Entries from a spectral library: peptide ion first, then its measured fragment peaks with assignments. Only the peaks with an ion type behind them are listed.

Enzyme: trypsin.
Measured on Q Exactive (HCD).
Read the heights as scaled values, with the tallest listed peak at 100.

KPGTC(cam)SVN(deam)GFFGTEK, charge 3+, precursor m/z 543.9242
[
[900.409, 100] [y8]
[631.286, 66] [b6]
[120.081, 57] [immonium F]
[581.293, 51] [y5]
[434.224, 40] [y4]
[613.275, 32] [b6-H2O]
[129.102, 32] [y1-H2O]
[785.381, 21] [y7]
[730.352, 21] [b7]
[728.360, 16] [y6]
[147.113, 14] [y1]
[882.396, 12] [y8-H2O]
[416.214, 10] [y4-H2O]
[377.204, 8] [y3]
[258.145, 7] [y2-H2O]
[159.113, 7] [internal-SV-CO]
[276.157, 6] [y2]
[320.124, 6] [internal-N(deam)GF]
[1049.474, 5] [b10]
[307.142, 5] [b6-H2O++]
[226.155, 5] [b2]
[384.225, 5] [b4]
[416.159, 5] [internal-PGTC(cam)]
[130.086, 5] [y1-NH3]
[187.108, 5] [internal-SV]
]
How sure: 0.99

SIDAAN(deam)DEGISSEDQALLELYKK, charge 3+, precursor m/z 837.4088
[
[173.128, 100] [a2]
[1027.005, 46] [y18++]
[201.123, 41] [b2]
[316.150, 37] [b3]
[1155.555, 35] [y21++]
[1523.796, 30] [y13]
[1062.525, 26] [y19++]
[1098.541, 19] [y20++ 13C]
[387.188, 15] [b4]
[969.490, 15] [y17++]
[762.408, 14] [y13++]
[912.479, 13] [y16++ 13C]
[1098.039, 12] [y20++]
[187.071, 12] [internal-DA]
[793.488, 11] [y6]
[847.462, 11] [y15++]
[911.974, 10] [y16++]
[1146.536, 10] [y21-H2O++]
[1436.758, 9] [y12]
[680.407, 8] [y5]
[229.118, 8] [internal-ID]
[903.463, 8] [y16-NH3++]
[302.097, 7] [internal-AN(deam)D]
[551.357, 7] [y4]
[960.482, 7] [y17-H2O++]
[258.108, 7] [internal-DAA]
[1053.526, 6] [y19-H2O++]
]
How sure: 0.98